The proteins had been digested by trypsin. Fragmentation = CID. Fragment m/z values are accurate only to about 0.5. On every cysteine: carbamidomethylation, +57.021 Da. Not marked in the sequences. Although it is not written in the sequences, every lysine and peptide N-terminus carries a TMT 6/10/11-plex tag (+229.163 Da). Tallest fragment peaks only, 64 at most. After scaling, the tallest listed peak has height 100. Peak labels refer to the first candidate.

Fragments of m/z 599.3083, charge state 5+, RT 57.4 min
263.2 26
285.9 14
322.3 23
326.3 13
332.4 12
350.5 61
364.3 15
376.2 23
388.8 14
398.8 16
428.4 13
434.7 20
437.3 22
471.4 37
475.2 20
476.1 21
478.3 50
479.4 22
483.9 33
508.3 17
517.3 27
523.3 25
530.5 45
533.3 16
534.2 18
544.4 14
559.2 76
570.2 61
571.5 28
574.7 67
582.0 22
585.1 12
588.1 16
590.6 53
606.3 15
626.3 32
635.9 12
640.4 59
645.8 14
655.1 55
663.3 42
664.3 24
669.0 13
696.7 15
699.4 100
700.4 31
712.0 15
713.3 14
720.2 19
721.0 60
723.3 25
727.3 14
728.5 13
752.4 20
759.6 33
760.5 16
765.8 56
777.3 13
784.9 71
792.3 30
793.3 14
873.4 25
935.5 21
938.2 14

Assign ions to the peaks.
[(322.3, "y2 +FR"), (478.3, "y4 +GV"), (606.3, "y5 +Q"), (663.3, "y6 +G"), (332.4, "y6++"), (792.3, "y7 +E"), (530.5, "y10++ +PGI"), (640.4, "y12++ +YG"), (784.9, "y14++ +QC"), (471.4, "b2 +LQ"), (570.2, "b3 +V"), (699.4, "b4 +E"), (479.4, "y4 isotope"), (700.4, "b4 isotope"), (793.3, "y7 isotope")]

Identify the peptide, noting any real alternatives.
LQVEPAVDTSGVQCYGPGIEGQGVFR, probability 99%

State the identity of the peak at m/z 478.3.
Assignment for m/z 478.3: y4, i.e. the last 4 residues (GVFR), charge 1+.

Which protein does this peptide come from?
Filamin-A (FLNA, P21333), residues 1247 to 1272.